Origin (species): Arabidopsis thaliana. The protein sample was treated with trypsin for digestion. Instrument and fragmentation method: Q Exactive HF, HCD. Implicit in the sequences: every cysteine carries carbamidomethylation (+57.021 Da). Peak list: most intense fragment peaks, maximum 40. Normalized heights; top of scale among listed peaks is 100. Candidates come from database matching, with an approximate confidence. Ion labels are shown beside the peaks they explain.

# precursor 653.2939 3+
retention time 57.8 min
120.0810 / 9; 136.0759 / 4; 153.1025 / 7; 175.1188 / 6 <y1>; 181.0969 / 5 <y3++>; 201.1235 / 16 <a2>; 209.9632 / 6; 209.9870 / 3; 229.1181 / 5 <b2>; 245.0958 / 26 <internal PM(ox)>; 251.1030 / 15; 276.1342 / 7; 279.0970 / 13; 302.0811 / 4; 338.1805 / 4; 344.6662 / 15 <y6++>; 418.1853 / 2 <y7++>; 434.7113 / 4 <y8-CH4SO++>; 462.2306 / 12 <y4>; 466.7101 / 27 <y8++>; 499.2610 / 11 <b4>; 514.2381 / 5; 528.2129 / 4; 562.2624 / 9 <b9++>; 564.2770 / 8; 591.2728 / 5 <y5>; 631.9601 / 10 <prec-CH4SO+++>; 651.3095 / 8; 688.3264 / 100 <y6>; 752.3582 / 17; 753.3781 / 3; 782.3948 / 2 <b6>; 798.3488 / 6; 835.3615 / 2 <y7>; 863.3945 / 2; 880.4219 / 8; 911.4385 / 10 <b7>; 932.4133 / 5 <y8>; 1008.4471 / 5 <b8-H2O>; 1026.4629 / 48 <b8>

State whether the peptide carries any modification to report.
Yes. Modification list: oxidation on M10.

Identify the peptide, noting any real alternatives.
DLNRPWEDPM(ox)PETGER
Est. probability: 99%

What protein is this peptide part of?
Probable pre-mRNA-splicing factor ATP-dependent RNA helicase DEAH5 (At3g26560, Q38953), residues 455 to 470 (shared; other genes: 2).

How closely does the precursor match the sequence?
The deviation from the calculated m/z of 653.2951 is -1.9 ppm.

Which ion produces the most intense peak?
The signal at m/z 688.3264 is annotated y6: the last 6 residues (PETGER), charge 1+.

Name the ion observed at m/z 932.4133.
The ion observed at m/z 932.4133 is y8. It represents the last 8 residues (PMPETGER), charge 1+.